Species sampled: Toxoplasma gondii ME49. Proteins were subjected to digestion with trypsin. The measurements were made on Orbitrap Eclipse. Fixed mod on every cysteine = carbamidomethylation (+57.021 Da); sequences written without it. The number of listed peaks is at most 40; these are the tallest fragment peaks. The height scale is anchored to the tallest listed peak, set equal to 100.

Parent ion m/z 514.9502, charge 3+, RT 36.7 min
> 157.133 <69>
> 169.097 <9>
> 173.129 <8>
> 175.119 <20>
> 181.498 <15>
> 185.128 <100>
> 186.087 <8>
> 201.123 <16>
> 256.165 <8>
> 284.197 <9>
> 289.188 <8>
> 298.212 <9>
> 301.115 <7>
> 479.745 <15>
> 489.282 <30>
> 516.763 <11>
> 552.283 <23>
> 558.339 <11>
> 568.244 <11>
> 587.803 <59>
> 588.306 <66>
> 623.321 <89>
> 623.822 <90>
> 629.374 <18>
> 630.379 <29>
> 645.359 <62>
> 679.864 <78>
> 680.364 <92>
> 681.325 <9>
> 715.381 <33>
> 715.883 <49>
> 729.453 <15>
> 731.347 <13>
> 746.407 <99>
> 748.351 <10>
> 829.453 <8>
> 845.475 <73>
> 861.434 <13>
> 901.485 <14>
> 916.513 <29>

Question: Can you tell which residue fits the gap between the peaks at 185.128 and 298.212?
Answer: Difference 113.084, in line with leucine or isoleucine (L/I) (residue mass 113.084).

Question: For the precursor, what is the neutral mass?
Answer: 1541.829 Da, obtained as 3 × (m/z − 1.00728).

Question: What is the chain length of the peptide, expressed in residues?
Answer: Length: 16 residues.

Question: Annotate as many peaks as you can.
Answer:
175.12 → y1
489.28 → y4
516.76 → y10^2
552.28 → y11^2
587.80 → y12^2
623.32 → y13^2
679.86 → y14^2
715.38 → y15^2
185.13 → b2
298.21 → b3
731.35 → y7-NH3
157.13 → a2
186.09 → int AN
256.17 → int ALA
588.31 → y12^2 isotope
623.82 → y13^2 isotope
680.36 → y14^2 isotope
715.88 → y15^2 isotope

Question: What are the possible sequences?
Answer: LALAAANAVSGDGTRR, 99%
Probable co-eluting peptide: LAVTGVAEAAK, 2+, precursor 515.30. Ions: b3 284.20, y3 289.19, y7 645.36, y8 746.41, y9 845.48, y10 916.51